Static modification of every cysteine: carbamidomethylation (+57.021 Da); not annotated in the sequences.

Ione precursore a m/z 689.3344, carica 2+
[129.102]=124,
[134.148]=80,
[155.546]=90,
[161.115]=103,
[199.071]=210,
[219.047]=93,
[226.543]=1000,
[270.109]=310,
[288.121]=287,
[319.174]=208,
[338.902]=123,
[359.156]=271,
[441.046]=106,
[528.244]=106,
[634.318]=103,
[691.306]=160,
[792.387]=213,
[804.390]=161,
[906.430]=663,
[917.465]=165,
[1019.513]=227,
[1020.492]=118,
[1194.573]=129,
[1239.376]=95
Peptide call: DTAAINSAISDGSR
Probability correct: 90%
Chemical formula: C54H92N18O24 | Precursor error: +0.8 ppm | Share of listed intensity explained: 48% | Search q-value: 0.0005 | Protein match: Rhamnogalacturonase A/B/Epimerase-like pectate lyase domain-containing protein (FOMPIDRAFT_38604, S8G2E8) | Location: 81-94 | Measured neutral mass: 1376.654 Da | Order not fixed by the main ion series: D1-A3, S7-A8, I9-D11, G12-R14
Fragment assignments: 319.17 y3; 634.32 y6; 792.39 y8; 906.43 y9; 1019.51 y10; 288.12 b3; 359.16 b4; 199.07 b2-18; 270.11 b3-18

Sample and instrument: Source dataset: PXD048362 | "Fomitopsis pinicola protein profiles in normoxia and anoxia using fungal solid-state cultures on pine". Sample species: Fomitopsis pinicola. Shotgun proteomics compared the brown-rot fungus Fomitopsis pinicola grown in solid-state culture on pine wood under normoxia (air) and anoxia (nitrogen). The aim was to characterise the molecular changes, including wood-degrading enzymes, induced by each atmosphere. Proteins were proteolysed with trypsin. Acquisition instrument: Orbitrap Exploris 480.